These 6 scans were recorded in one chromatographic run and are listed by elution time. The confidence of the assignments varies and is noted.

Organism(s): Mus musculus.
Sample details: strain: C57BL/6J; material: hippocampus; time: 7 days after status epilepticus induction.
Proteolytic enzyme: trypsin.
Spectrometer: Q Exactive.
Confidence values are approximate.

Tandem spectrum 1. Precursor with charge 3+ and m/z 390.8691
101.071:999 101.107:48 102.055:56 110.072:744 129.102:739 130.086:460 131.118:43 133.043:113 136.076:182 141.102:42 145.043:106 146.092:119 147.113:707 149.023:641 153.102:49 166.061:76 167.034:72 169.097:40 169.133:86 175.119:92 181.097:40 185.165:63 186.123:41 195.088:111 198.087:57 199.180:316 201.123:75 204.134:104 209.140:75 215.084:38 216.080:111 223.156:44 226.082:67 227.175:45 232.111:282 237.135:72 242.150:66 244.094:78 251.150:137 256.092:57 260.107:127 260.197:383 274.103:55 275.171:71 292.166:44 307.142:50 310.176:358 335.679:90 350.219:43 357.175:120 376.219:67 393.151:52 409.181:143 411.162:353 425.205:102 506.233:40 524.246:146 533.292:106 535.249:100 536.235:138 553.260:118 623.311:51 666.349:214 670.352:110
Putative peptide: [Carbamidomethyl]-AC[Carbamidomethyl]VIHGTDLK - tentative
Ion assignments:
147.113  y1 +K
260.197  y2 +L
533.292  y5 +GTD
670.352  y6 +H
335.679  y6++
129.102  y1-H2O
130.086  y1-NH3
101.071  a1
256.092  int(GTD-H2O)
274.103  int(GTD)
350.219  int(VIH)
411.162  int(HGTD)
101.107  Imm-K
110.072  Imm-H
133.043  Imm-C(cam)

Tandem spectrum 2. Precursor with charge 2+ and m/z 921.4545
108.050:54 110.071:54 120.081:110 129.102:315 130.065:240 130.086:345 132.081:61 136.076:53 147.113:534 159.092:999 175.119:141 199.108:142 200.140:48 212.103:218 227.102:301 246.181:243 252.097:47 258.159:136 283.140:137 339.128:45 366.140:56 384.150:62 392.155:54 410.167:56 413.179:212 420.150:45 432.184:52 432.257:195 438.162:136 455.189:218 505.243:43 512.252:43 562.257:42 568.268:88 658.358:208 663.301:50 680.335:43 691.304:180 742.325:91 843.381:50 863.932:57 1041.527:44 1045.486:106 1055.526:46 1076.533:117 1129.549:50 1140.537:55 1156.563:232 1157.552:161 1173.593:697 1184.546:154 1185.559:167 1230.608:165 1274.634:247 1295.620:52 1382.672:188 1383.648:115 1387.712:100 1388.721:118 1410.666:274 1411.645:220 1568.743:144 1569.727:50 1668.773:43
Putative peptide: DGPNALTPPPTTPEWVK with a sodium ion in place of a proton (+21.982 Da) (unlocalised) - fairly confident
Ion assignments:
147.113  y1 +K
246.181  y2 +V
432.257  y3 +W
680.335  y5 +PE[Cation:Na]
1076.533  y9
1173.593  y10 +P
1274.634  y11 +T
1387.712  y12 +L
863.932  y16++
384.150  b4
455.189  b5 +A
568.268  b6 +L
1410.666  b14
129.102  y1-H2O
130.086  y1-NH3
663.301  y5-NH3
1156.563  y10-NH3
252.097  b3-H2O
366.140  b4-H2O
438.162  b5-NH3
199.108  int(TP)
212.103  int(PN)
283.140  int(PNA)
159.092  Imm-W
1388.721  y12 13C

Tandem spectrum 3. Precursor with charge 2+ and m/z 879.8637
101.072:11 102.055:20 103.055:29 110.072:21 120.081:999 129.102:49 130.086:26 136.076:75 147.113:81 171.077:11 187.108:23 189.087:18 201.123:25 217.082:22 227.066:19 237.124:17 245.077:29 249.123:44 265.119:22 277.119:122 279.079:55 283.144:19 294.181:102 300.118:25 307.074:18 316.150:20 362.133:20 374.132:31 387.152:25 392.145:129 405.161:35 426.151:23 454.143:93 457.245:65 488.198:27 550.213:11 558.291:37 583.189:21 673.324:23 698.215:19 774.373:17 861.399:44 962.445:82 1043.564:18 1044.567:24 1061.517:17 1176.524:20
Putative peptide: C[Pyro-carbamidomethyl]YFEDVTSTDTYFK - leaning
Ion assignments:
147.113  y1 +K
294.181  y2 +F
457.245  y3 +Y
558.291  y4 +T
673.324  y5 +D
774.373  y6 +T
861.399  y7 +S
962.445  y8 +T
1061.517  y9 +V
307.074  b2 +C[Pyro-carbamidomethyl]Y
454.143  b3 +F
583.189  b4 +E
698.215  b5 +D
129.102  y1-H2O
130.086  y1-NH3
279.079  a2
426.151  a3
171.077  int(TS-H2O)
189.087  int(TS)
201.123  int(VT)
217.082  int(TD)
227.066  int(ED-H2O)
237.124  int(TY-CO)
245.077  int(ED)
249.123  int(FE-CO)
265.119  int(TY)
277.119  int(FE)
316.150  int(DVT)
374.132  int(FED-H2O)
392.145  int(FED)
405.161  int(TSTD)
102.055  Imm-E
120.081  Imm-F
136.076  Imm-Y

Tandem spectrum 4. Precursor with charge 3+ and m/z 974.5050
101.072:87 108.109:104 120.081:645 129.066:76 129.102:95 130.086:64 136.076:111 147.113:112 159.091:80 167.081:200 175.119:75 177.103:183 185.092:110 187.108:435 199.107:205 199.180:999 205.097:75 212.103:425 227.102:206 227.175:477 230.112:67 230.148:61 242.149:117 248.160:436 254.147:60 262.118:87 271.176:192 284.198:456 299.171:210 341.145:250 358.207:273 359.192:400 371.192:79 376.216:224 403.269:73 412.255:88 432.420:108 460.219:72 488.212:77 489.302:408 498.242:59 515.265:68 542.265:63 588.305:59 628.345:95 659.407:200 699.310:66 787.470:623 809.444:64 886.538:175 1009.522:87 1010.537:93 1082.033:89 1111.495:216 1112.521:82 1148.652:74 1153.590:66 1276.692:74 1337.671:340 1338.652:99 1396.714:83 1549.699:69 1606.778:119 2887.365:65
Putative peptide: LLGFGSALLDNVDPNPENFVGAGIIQTK + a sodium ion in place of a proton (+21.982 Da) (site open) - tentative
Ion assignments:
147.113  y1 +K
248.160  y2 +T
376.216  y3 +Q
489.302  y4 +I
659.407  y6 +GI
787.470  y8 +GA
886.538  y9 +V
1276.692  y12 +ENF
1082.033  y20++
227.175  b2 +LL
284.198  b3 +G
1009.522  b10
1337.671  b13 +NVD
129.102  y1-H2O
130.086  y1-NH3
230.148  y2-H2O
358.207  y3-H2O
359.192  y3-NH3
628.345  b7-H2O
199.180  a2
129.066  int(GA)
177.103  int(GF-CO)
199.107  int(PE-CO)
205.097  int(GF)
212.103  int(PN)
227.102  int(PE)
230.112  int(QT)
242.149  int(IQ)
262.118  int(NF)
299.171  int(GAGI)
341.145  int(NPE)
412.255  int(GIIQ)
488.212  int(PENF)
699.310  int(PNPENF)
101.072  Imm-Q
120.081  Imm-F

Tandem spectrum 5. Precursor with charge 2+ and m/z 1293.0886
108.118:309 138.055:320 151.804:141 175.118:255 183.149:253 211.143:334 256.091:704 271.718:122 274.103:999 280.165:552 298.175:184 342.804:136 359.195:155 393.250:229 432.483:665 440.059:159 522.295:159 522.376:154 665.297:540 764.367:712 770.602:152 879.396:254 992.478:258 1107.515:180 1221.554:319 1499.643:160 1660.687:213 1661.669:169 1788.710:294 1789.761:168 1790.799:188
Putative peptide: ASDLPLSIEC[Carbamidomethyl]FMNDIDVSGTMNR - fairly confident
Ion assignments:
175.118  y1 +R
665.297  y6
764.367  y7 +V
879.396  y8 +D
992.478  y9 +I
1107.515  y10 +D
1221.554  y11 +N
1499.643  y13 +FM
1788.710  y15 +EC[Carbamidomethyl]
274.103  b3 +ASD
256.091  b3-H2O
183.149  int(LP-CO)
211.143  int(LP)
280.165  int(PLS-H2O)
298.175  int(PLS)

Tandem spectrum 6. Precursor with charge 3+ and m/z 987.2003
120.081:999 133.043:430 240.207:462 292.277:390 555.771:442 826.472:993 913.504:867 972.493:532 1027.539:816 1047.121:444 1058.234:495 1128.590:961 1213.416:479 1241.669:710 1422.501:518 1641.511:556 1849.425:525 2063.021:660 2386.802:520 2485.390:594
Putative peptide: TGPLVEDFLSSFQVVVLTNSPLEAQLR - tentative
Ion assignments:
826.472  y7
913.504  y8 +S
1027.539  y9 +N
1128.590  y10 +T
1241.669  y11 +L
972.493  b9
120.081  Imm-F